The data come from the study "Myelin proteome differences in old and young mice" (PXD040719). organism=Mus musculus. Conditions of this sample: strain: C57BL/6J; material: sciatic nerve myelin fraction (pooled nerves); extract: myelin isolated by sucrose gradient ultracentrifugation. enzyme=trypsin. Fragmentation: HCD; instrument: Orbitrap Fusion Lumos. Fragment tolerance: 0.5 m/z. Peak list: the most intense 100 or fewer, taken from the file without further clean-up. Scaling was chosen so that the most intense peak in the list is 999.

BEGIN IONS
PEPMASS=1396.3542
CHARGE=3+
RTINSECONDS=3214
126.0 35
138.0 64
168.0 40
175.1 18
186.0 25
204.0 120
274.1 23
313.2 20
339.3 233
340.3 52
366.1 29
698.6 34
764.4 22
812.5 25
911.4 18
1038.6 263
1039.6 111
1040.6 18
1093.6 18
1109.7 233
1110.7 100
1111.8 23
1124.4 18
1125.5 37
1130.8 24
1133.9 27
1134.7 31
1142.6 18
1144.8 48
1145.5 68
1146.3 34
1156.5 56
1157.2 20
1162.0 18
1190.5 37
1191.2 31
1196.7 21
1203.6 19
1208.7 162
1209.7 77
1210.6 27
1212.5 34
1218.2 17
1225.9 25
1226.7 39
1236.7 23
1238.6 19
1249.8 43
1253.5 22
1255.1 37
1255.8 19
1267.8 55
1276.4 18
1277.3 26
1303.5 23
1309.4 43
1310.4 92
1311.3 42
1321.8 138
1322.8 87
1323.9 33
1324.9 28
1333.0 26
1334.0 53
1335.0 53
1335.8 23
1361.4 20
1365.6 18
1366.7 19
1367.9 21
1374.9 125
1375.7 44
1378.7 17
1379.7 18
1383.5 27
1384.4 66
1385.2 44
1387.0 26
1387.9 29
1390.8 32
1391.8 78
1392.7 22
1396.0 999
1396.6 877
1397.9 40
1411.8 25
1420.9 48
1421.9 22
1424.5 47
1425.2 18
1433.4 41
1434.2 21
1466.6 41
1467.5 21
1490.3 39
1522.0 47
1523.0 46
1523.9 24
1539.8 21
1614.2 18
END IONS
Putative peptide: LEDEGGYFCQLYTEDTHHQIATLTVLVAPENPVVEVR picked at isotope +1
Match probability: 85%
Other candidates: n/a
Modifications: none | Intensity explained: 30% | Bond coverage: 19 of 36 | Source protein: Cell adhesion molecule 4 (Cadm4, Q8R464) | Protein's organism: Mus musculus | Measured neutral mass: 4186.041 Da (M+1 peak) | Order taken from the database: L1-Y7, C9-Q10, Y12-D15, H18-Q19, I20-A21, T22-L23, P29-E30, P32-E35
Peak assignments: y9 at 1038.6, y10 at 1109.7, y11 at 1208.7, y12 at 1321.8, b24-H2O 2+ at 1374.9, y9 isotope at 1039.6, y10 isotope at 1110.7, y12 isotope at 1322.8, y11 isotope at 1209.7, y13 at 1420.9, y14 at 1522.0, y26 2+ at 1466.6, b25 2+ at 1433.4, y22 2+ at 1212.5, y6 at 698.6, b19 2+ at 1133.9, b24 2+ at 1383.5, b23 2+ at 1333.0, b21 2+ at 1225.9, y7 at 812.5, y2 at 274.1, y13 isotope at 1421.9, b7 at 764.4, b11-NH3 at 1238.6, b10 at 1142.6, y21 2+ at 1162.0, y20 2+ at 1093.6, y1 at 175.1, b8 at 911.4, b10-H2O at 1124.4